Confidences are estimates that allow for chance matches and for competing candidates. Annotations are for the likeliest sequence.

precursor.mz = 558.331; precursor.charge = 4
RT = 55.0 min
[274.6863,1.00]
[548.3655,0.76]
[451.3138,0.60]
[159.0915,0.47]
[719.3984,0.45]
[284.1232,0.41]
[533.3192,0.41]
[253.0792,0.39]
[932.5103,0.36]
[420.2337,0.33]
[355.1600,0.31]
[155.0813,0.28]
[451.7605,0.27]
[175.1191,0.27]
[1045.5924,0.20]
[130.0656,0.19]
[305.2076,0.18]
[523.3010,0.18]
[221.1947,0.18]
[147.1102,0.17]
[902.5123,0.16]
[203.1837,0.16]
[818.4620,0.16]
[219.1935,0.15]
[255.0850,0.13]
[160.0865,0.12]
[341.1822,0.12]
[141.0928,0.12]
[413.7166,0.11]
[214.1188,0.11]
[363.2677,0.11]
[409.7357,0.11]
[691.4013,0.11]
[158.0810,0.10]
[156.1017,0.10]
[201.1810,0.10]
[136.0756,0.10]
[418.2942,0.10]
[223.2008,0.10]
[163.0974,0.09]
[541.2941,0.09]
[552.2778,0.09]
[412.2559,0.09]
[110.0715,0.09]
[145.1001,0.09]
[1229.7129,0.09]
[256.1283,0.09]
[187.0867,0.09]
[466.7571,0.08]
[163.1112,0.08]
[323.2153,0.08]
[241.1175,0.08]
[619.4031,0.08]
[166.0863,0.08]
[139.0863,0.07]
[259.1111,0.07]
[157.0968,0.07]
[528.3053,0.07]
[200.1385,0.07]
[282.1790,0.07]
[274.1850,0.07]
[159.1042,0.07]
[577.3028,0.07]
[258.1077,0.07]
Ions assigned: 155.0813 (int PG) | 159.0915 (imm W) | 214.1188 (int VN) | 258.1077 (int GEA) | 274.6863 (y2 2+) | 284.1232 (int PGE) | 305.2076 (cleaved tag) | 355.1600 (int PGEA) | 420.2337 (b1) | 451.3138 (y1) | 451.7605 (y6 2+) | 528.3053 (y8-NH3 2+) | 533.3192 (b2) | 548.3655 (y2) | 619.4031 (y3) | 691.4013 (a3) | 719.3984 (b3) | 818.4620 (b4) | 902.5123 (y6) | 932.5103 (b5) | 1045.5924 (b6) | 1229.7129 (b8)
Likeliest peptide: [+304.2054]-DLWVNILAVPGEAPK[+304.2054]
Posterior probability: 99%
Competing matches: none in contention
Modified residues: an iTRAQ 8-plex tag on the N-terminus and an iTRAQ 8-plex tag on K15 | Elemental formula: C90[13C]14H168N24[15N]2O27 | Taxon: Penaeus vannamei | Neutral mass: 2229.295 Da

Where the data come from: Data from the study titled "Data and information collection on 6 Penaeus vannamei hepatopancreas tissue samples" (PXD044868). Taxonomy: Penaeus vannamei. Recorded for this sample: material: hepatopancreas; treatment: white spot syndrome virus infection; time: 12 h post infection. The proteins were cleaved with trypsin. Mass spectrometer used: Q Exactive HF.